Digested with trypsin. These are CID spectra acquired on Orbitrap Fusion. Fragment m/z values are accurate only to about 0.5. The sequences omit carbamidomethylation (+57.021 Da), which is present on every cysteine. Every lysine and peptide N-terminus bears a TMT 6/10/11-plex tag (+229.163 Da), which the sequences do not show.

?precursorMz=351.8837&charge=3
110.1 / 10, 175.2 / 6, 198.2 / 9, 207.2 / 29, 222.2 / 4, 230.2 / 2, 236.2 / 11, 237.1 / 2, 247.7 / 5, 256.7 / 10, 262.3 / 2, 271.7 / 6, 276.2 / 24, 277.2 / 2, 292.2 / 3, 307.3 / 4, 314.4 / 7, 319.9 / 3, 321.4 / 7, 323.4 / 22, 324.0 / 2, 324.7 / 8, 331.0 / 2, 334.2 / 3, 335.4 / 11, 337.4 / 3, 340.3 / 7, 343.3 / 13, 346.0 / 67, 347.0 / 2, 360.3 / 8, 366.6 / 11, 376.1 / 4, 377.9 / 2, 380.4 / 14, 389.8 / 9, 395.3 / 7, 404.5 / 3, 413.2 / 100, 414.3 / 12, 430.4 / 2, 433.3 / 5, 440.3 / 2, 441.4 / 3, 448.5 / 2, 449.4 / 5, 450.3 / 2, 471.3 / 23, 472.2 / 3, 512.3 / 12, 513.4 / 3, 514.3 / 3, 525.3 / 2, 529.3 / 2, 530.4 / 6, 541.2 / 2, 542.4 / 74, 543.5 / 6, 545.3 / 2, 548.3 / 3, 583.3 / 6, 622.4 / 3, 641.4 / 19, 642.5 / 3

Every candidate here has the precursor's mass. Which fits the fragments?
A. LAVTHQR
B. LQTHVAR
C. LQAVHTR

C; LQAVHTR.

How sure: very high
Peak annotations: y1 = 175.2, y2 = 276.2, y3 = 413.2, y3^2 = 207.2, y4 = 512.3, y4^2 = 256.7, y5 = 583.3, y5^2 = 292.2, b1 = 343.3, b2 = 471.3, b2^2 = 236.2, b3 = 542.4, b4 = 641.4, b5^2 = 389.8, b6^2 = 440.3, b3-17 = 525.3, p-18^3 = 346.0, immonium H = 110.1, y3 iso1 = 414.3, b2 iso1 = 472.2, y4 iso1 = 513.4, b3 iso1 = 543.5, b4 iso1 = 642.5